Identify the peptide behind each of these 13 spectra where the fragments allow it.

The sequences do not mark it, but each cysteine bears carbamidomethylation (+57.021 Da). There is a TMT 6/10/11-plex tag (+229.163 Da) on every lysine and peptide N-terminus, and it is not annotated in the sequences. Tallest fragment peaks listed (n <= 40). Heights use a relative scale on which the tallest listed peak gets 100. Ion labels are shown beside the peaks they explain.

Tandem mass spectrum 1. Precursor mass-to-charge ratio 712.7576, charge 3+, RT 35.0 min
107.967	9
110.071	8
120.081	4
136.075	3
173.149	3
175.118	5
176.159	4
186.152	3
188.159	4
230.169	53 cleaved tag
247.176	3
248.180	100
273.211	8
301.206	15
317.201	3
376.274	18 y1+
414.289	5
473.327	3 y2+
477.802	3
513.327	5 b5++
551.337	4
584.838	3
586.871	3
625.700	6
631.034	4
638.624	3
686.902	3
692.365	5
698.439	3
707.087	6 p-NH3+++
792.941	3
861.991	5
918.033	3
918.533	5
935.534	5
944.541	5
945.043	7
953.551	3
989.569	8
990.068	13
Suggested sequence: LKNPNAPM(+31.99)LPPPK
Posterior probability: 0.20
Other contenders: ALLQTLGDLGYRASAK picked at isotope +1, probability 0.05
Observed mass: 2135.251 Da

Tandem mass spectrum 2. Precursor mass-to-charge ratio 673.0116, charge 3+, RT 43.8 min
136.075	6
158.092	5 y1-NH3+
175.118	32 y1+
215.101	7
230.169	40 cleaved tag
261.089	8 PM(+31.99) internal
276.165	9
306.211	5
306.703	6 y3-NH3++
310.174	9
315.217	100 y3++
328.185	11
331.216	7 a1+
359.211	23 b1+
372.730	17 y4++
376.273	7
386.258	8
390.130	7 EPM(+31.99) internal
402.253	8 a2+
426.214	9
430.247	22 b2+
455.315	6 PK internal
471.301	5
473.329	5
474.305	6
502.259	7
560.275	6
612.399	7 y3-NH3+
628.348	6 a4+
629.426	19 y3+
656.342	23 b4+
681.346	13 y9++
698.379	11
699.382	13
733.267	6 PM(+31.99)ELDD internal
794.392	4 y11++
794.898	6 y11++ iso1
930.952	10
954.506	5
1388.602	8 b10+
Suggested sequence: EAPEPM(+31.99)ELDDPKR
Posterior probability: 0.85
Observed mass: 2016.013 Da | Order taken from the database: P3-E4, P5-D9, P11-K12

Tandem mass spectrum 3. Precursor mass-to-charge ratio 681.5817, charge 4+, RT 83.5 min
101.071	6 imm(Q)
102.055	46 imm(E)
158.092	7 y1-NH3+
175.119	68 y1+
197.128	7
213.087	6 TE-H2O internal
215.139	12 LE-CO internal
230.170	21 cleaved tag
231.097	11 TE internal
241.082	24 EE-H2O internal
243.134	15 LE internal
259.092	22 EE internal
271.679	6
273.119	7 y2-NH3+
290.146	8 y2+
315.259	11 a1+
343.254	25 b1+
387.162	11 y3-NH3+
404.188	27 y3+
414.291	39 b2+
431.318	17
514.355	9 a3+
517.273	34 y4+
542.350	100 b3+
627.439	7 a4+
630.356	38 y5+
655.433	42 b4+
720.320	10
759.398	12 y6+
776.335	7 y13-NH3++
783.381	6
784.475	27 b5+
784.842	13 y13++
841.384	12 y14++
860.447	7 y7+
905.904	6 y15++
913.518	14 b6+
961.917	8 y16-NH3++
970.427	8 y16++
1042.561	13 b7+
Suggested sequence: IAQLEEELEEEQGNTELINDR + a sodium ion in place of a proton (+21.982 Da) (site open)
Posterior probability: 0.90
Observed mass: 2722.298 Da

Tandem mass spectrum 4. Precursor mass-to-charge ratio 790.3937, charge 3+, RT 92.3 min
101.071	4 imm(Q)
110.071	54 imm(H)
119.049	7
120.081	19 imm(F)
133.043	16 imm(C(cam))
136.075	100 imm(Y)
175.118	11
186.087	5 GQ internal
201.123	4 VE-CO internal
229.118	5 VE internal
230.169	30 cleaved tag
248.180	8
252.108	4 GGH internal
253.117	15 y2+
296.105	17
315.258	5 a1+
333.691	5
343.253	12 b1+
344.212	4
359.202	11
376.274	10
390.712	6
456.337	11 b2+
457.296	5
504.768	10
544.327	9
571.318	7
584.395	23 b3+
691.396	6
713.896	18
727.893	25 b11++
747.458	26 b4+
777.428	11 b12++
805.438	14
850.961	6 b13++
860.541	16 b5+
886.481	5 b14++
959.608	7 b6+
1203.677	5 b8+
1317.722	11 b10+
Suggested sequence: LIQYIVEDGGHVFAGQCYA
Posterior probability: 0.99
Observed mass: 2368.159 Da | Order taken from the database: E7-D8, G15-C17, Y18-A19

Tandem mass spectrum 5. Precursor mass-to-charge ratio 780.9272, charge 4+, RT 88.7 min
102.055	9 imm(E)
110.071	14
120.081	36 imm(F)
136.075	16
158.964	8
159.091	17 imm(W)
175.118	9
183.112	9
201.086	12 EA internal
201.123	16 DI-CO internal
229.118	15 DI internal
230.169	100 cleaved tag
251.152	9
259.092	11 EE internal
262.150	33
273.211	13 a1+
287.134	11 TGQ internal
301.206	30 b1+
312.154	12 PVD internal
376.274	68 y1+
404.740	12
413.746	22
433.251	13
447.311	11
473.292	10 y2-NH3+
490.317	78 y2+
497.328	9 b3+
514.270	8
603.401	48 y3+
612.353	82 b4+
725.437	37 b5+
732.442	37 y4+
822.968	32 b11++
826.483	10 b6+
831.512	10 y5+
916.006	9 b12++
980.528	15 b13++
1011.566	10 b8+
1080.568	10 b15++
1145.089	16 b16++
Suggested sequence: APVDITGQFEKWEAEEVELNK picked at isotope +1
Posterior probability: 0.99
Observed mass: 3119.680 Da (M+1 peak) | Order taken from the database: P2-V3, G7-Q8, F9-K11, A14-E15

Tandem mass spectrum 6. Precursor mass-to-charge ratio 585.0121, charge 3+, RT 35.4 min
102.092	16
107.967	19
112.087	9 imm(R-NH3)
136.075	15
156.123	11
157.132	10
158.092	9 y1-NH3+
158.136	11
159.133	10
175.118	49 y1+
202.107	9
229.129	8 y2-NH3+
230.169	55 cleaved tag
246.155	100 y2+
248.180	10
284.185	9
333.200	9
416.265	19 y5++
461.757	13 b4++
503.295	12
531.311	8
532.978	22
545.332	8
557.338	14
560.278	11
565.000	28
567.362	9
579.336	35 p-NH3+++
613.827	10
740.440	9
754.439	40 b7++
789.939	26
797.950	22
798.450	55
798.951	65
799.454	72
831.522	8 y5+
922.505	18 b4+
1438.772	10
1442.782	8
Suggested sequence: KM(+31.99)GDKVEAR
Posterior probability: 0.40
Observed mass: 1752.014 Da

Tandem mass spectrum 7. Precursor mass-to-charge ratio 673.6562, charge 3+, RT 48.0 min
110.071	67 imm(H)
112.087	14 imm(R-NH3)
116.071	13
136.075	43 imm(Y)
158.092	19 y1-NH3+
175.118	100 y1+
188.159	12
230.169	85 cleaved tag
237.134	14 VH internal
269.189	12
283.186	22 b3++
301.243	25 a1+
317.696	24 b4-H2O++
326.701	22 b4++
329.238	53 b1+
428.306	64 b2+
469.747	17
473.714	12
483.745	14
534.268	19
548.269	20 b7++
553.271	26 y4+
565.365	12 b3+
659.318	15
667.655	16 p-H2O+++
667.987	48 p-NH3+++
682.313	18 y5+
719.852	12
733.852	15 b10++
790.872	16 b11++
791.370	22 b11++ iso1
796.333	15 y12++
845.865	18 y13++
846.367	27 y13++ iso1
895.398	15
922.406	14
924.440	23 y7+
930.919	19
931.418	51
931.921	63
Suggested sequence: VVHSYEELEENYTR and a sodium ion in place of a proton (+21.982 Da), position not fixed by the fragments
Posterior probability: 0.90
Observed mass: 2017.947 Da

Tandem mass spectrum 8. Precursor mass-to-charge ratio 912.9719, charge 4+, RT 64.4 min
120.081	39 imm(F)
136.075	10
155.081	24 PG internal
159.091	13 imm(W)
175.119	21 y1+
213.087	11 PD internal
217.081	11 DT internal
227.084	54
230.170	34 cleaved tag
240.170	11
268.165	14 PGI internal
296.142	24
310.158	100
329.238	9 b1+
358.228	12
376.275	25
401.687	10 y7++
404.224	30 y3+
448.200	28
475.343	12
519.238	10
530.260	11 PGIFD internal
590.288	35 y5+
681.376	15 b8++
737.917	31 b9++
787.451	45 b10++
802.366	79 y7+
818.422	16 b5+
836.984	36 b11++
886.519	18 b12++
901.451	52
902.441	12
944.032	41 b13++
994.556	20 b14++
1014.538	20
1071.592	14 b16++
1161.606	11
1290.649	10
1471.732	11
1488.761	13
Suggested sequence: VSTWDGKELVVVDTPGIFDTEVPDADTQR picked at isotope +1
Posterior probability: 0.99
Observed mass: 3647.858 Da (M+1 peak) | Order taken from the database: S2-D5, G6-E8, P15-G16, I17-V22, P23-D24, A25-D26, T27-Q28

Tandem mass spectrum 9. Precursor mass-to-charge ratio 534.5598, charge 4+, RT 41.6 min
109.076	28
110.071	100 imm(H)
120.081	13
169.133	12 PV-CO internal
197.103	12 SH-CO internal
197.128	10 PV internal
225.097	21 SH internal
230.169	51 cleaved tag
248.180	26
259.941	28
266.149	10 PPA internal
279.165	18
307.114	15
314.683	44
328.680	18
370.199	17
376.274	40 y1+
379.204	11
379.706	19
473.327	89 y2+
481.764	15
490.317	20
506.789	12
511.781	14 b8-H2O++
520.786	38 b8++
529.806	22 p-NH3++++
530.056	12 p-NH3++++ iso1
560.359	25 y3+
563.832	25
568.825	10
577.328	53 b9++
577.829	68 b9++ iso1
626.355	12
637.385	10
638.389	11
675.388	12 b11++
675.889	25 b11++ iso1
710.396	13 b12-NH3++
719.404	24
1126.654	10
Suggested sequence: RPPASQSSLPVSHSPK picked at isotope +2
Posterior probability: 0.90
Observed mass: 2134.210 Da (M+2 peak) | Order taken from the database: R1-S8, P10-V11, S12-H13

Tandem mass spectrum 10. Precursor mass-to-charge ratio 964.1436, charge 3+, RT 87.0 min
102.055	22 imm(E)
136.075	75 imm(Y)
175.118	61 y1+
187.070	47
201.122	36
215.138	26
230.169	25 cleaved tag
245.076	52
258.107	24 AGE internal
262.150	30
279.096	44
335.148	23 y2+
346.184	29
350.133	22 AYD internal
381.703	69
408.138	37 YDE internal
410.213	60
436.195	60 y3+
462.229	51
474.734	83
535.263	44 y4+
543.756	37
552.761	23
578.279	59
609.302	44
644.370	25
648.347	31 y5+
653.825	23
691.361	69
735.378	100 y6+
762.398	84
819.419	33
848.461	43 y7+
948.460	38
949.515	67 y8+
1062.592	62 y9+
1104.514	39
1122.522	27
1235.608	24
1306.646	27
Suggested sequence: GSGM(+31.99)IAGESSLAYDEVITISLVTCR
Posterior probability: 0.35
Observed mass: 2889.409 Da

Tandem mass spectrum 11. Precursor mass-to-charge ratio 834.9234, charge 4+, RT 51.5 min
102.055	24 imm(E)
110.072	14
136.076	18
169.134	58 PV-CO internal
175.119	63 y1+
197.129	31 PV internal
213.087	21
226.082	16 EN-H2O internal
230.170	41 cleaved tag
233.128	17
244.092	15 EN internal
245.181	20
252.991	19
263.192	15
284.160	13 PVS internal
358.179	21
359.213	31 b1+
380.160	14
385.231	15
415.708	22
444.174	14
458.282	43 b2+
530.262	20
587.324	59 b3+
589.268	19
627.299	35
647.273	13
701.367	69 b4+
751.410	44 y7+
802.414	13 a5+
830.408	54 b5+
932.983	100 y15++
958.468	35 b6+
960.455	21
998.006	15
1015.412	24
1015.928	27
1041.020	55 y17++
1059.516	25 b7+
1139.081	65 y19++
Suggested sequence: EVENEQTPVSEPEEEKGSQPGPPVER picked at isotope +1
Posterior probability: 0.90
Observed mass: 3335.664 Da (M+1 peak) | Order taken from the database: P8-V9, S10-E11, P12-Q19, P20-E25

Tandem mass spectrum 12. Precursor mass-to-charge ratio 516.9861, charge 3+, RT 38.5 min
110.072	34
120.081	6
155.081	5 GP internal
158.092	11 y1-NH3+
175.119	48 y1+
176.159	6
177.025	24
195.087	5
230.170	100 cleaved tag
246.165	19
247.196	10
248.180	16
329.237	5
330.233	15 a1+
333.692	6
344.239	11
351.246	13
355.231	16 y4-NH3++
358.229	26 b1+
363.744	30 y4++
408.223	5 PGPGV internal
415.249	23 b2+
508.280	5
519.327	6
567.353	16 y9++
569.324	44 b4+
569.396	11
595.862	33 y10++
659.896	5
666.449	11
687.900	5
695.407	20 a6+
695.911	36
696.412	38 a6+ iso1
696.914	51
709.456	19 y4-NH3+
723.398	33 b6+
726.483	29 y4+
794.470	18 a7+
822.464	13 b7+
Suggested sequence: QGPGPGVPPKR picked at isotope +1
Posterior probability: 0.99
Observed mass: 1547.936 Da (M+1 peak) | Order taken from the database: P3-G4, P5-G6, P8-K10

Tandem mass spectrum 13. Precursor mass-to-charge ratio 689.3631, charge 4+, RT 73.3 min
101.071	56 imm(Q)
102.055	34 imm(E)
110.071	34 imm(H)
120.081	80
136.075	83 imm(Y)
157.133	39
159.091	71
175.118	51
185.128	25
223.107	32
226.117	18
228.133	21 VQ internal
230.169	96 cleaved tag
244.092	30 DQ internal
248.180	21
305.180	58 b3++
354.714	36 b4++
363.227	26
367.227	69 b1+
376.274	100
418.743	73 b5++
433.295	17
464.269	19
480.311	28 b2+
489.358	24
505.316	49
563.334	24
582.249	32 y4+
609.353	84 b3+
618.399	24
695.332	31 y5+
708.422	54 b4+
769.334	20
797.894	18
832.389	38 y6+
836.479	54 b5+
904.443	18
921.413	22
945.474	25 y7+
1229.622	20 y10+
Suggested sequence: HIEVQILGDQYGNILHLYERD
Posterior probability: 0.99
Observed mass: 2753.423 Da | Order taken from the database: I6-Y11, G12-I14, Y18-D21

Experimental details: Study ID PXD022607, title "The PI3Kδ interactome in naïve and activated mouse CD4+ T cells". The sample was prepared from Mus musculus. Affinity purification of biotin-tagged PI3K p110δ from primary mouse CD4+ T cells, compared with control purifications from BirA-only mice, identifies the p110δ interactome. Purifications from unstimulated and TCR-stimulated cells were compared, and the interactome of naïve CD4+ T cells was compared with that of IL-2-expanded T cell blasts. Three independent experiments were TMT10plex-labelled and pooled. Experimental condition: material: CD4+ T cell blasts; extract: streptavidin affinity purification; mixed: p110δ-AviTag vs control pull-down, unstimulated vs TCR-stimulated. Enzymatic digestion was performed using trypsin. Fragmentation was carried out by HCD, with Q Exactive Plus as the instrument.